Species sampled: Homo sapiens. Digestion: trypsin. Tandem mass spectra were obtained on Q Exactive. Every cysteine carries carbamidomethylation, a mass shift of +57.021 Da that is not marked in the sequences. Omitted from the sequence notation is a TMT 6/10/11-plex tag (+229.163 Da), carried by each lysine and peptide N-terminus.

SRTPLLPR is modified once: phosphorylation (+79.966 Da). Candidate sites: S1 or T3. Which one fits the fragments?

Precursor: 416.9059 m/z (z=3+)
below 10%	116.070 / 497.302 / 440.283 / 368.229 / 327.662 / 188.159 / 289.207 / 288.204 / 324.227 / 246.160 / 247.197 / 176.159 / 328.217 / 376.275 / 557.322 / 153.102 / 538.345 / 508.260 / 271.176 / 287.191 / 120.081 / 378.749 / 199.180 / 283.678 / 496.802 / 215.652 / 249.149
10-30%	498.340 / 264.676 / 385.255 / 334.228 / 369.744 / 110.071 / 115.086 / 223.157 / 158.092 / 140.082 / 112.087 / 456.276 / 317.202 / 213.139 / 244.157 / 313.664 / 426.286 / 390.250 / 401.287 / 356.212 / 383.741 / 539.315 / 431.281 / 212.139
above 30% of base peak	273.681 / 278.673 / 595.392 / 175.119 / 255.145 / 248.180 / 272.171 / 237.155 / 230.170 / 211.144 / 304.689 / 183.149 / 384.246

T3 is the site: SRT(ph)PLLPR. Looking at b2++ at 237.155 and b1+ at 317.202, the match is with T3, not with S1.

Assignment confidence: near certain, 99%
Fragment ions:
- R-NH3 immonium, 112.087
- y1-NH3+, 158.092
- y1+, 175.119
- internal-PL-CO, 183.149
- internal-PL, 211.144
- cleaved tag, 230.170
- b2++, 237.155
- y2-NH3+, 255.145
- y2+, 272.171
- b3-H3PO4++, 278.673
- a1+, 289.207
- b1+, 317.202
- internal-PLL, 324.227
- b3++, 327.662
- y3-NH3+, 368.229
- b5-H3PO4++, 383.741
- prec-H3PO4+++, 384.246
- y3+, 385.255
- b6-H3PO4++, 440.283
- b2-NH3+, 456.276
- y4+, 498.340
- y5+, 595.392